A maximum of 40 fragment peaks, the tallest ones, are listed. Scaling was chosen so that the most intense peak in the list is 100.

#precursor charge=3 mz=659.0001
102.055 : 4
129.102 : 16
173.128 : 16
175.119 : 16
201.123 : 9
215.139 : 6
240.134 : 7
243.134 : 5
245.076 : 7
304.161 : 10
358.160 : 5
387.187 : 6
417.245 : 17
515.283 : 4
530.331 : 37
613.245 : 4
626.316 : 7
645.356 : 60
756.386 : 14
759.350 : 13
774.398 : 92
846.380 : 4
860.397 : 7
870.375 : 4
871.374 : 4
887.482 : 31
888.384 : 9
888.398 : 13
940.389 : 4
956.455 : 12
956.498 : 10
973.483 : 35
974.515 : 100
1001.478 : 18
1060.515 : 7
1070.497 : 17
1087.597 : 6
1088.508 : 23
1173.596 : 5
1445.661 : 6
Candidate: KEEKEDEISLEDLIER - 99%
Modifications: none
Chemical formula: C83H139N21O34
Precursor error: -0.4 ppm
Bond coverage: 12 of 15
Assigned peaks: imm(E) 102.055 | internal IS-CO 173.128 | y1 175.119 | internal IS 201.123 | internal EI-CO 215.139 | b2-H2O 240.134 | internal EI 243.134 | internal ED 245.076 | y2 304.161 | internal DEI 358.160 | b3 387.187 | y3 417.245 | b4 515.283 | y4 530.331 | b5-H2O 626.316 | y5 645.356 | y6-H2O 756.386 | b6 759.350 | y6 774.398 | a7 860.397 | b7-H2O 870.375 | b7-NH3 871.374 | y7 887.482 | b7 888.398 | y8-H2O 956.498 | a8 973.483 | y8 974.515 | b8 1001.478 | a9 1060.515 | b9-H2O 1070.497 | y9 1087.597 | b9 1088.508 | b12 1445.661

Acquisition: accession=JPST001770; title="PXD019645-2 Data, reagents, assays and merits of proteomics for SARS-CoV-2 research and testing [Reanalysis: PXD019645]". Digested with trypsin. MS/MS acquired on Orbitrap Fusion Lumos.